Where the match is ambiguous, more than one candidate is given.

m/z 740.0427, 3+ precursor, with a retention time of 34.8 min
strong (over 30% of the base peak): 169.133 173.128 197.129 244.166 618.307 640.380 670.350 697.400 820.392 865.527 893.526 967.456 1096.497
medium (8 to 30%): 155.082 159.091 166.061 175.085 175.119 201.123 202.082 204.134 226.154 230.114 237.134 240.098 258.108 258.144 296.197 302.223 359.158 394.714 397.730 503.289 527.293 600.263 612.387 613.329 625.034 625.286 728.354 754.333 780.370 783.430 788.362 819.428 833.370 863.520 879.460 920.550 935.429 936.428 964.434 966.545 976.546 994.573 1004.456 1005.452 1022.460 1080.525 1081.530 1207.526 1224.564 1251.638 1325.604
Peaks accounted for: 159.09 [imm. W], 258.14 [y2-H2O], 359.16 [internal TQE], 397.73 [b7(2+)], 503.29 [y4], 527.29 [b4], 612.39 [a5], 618.31 [y5], 640.38 [b5], 697.40 [b6], 820.39 [y6], 865.53 [a8], 893.53 [b8], 967.46 [y7], 976.55 [b9-H2O], 994.57 [b9], 1096.50 [y8], 1207.53 [y9-NH3], 1224.56 [y9], 1325.60 [y10]
Proposed peptide: LREQIGPVTQEFW[Oxidation]DNLEK, 90%
Mods: oxidation on W13
Matched intensity: 44%
Bonds covered: 11 of 17
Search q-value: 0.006
Observed mass: 2217.106 Da

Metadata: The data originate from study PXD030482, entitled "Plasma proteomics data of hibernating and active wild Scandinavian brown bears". The sample comes from Ursus arctos arctos. Sample conditions: material: blood plasma (EDTA); extract: 50K MWCO filter permeate. The protease here was trypsin. Instrument and fragmentation method: Q Exactive HF, HCD.